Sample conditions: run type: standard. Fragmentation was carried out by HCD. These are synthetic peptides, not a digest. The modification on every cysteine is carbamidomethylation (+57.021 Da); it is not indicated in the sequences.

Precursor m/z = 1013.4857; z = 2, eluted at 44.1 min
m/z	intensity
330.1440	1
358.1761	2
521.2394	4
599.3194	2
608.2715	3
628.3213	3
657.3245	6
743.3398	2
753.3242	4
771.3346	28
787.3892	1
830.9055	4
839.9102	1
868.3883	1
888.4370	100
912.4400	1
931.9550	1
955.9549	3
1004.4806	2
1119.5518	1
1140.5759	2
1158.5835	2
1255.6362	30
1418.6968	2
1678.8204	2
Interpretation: YSPPYYPPFEKPPPYSP
Probability correct: 99%
Competing matches: n/a
Molecular formula: C102H132N18O26
Mass error: +0.4 ppm
Matched intensity: 99%
Backbone bonds with an ion: 10 of 16
Neutral mass: 2024.957 Da
Fragment annotation: 657.3245 is y_6 | 1158.5835 is y_10 | 1255.6362 is y_11 | 628.3213 is y_11^2+ | 1418.6968 is y_12 | 1678.8204 is y_14 | 839.9102 is y_14^2+ | 888.4370 is y_15^2+ | 931.9550 is y_16^2+ | 608.2715 is b_5 | 771.3346 is b_6 | 868.3883 is b_7 | 830.9055 is b_14^2+ | 912.4400 is b_15^2+ | 955.9549 is b_16^2+ | 1140.5759 is y_10-H2O | 330.1440 is b_3-H2O | 753.3242 is b_6-H2O | 743.3398 is a_6 | 1004.4806 is precursor-H2O^2+ | 358.1761 is internal PPY | 521.2394 is internal PPYY | 599.3194 is internal PPFEK